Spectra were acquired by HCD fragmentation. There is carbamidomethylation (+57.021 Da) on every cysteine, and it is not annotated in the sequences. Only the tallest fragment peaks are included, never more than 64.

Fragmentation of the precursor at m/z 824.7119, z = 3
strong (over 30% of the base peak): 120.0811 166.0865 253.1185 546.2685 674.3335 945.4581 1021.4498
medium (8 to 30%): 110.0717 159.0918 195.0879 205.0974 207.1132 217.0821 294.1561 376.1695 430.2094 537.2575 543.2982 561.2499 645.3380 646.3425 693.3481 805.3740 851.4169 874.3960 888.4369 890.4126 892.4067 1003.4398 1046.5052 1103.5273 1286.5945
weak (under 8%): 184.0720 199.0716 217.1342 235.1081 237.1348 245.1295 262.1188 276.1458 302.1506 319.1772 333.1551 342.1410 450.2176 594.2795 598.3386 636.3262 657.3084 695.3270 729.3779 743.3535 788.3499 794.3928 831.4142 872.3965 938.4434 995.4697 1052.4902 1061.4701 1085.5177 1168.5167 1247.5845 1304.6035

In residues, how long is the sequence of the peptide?
24 residues long.

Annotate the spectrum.
110.0717: Imm-H | 120.0811: Imm-F | 159.0918: Imm-W | 166.0865: y1 | 195.0879: int HG | 199.0716: int SE-18 | 205.0974: int FG | 217.0821: int SE | 217.1342: int PF-28 | 235.1081: y2-18 | 237.1348: int VH | 245.1295: int PF | 253.1185: y2 | 262.1188: int FGG | 294.1561: int VHG | 302.1506: int PFG | 333.1551: int FGQ | 376.1695: b3 | 430.2094: int PFGQ | 546.2685: y5 | 561.2499: b5 | 645.3380: y6 | 646.3425: a6 | 657.3084: b6-17 | 674.3335: b6 | 788.3499: b7-17 | 805.3740: b7 | 831.4142: y7 | 874.3960: b8-18 | 888.4369: y8 | 892.4067: b8 | 945.4581: y9 | 1003.4398: b9-18 | 1021.4498: b9 | 1046.5052: y10 | 1085.5177: y11-18 | 1103.5273: y11 | 1168.5167: b10 | 1247.5845: y13 | 1286.5945: y14-18 | 1304.6035: y14

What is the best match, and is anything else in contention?
MPFGQLMSEFGGSGTGGWVHGVSF
Match confidence: very strong

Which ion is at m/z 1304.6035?
The peak at m/z 1304.6035 is y14: the last 14 residues (GGSGTGGWVHGVSF), charge 1+.

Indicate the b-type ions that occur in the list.
b3, b5, b6, b7, b8, b9 and b10.